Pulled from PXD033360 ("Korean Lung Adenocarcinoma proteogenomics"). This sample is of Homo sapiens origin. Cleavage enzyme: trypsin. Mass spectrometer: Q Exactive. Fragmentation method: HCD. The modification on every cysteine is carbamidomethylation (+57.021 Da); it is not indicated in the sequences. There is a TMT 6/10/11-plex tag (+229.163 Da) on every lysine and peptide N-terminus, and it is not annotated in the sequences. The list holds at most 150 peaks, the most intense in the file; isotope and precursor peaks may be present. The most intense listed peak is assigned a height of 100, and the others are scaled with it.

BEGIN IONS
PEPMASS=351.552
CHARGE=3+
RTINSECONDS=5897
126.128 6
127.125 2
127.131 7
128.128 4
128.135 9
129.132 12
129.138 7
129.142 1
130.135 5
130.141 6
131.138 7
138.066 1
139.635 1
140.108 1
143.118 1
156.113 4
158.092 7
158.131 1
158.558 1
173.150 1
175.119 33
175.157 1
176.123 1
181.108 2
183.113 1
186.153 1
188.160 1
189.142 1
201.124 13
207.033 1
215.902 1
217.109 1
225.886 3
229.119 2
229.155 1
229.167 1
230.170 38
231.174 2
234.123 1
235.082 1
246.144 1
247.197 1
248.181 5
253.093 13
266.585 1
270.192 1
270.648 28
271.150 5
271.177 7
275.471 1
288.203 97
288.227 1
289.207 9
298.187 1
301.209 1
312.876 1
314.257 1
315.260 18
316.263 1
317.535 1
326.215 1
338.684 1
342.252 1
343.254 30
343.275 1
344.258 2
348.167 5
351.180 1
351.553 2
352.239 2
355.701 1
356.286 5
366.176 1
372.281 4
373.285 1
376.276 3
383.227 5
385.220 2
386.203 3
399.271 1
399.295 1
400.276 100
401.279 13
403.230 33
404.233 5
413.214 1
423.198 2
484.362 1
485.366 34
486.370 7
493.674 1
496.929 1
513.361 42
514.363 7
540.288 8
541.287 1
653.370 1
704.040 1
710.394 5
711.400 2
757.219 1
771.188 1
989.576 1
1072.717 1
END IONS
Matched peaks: 175.119 -> y1 +R | 288.203 -> y2 +L | 403.230 -> y3 +D | 540.288 -> y4 +H | 270.648 -> y4 2+ | 653.370 -> y5 +L | 710.394 -> y6 +G | 355.701 -> y6 2+ | 343.254 -> b1 +I | 400.276 -> b2 +G | 513.361 -> b3 +L | 383.227 -> b5 2+ +HD | 158.092 -> y1-NH3 | 270.192 -> y2-H2O | 271.177 -> y2-NH3 | 385.220 -> y3-H2O | 386.203 -> y3-NH3 | 315.260 -> a1 | 372.281 -> a2 | 485.366 -> a3 | 351.553 -> prec 3+ | 201.124 -> int(DL-CO) | 229.119 -> int(DL) | 253.093 -> int(HD) | 366.176 -> int(LHD) | 423.198 -> int(GLHD) | 230.170 -> intact tag | 126.128 -> reporter ion | 127.125 -> reporter ion | 127.131 -> reporter ion | 128.128 -> reporter ion | 128.135 -> reporter ion | 129.132 -> reporter ion | 129.138 -> reporter ion | 129.142 -> reporter ion | 130.135 -> reporter ion | 130.141 -> reporter ion | 131.138 -> reporter ion | 176.123 -> y1 iso1 | 231.174 -> intact tag iso1 | 271.150 -> y4 2+ iso1 | 289.207 -> y2 iso1 | 316.263 -> a1 iso1 | 344.258 -> b1 iso1 | 373.285 -> a2 iso1 | 401.279 -> b2 iso1 | 404.233 -> y3 iso1 | 486.370 -> a3 iso1 | 514.363 -> b3 iso1 | 541.287 -> y4 iso1 | 711.400 -> y6 iso1
Candidate sequences:
1) IGLHDLR, 99%
Modifications: only the fixed ones | Monoisotopic mass: 1051.6341 Da | Precursor neutral mass: 1051.634 Da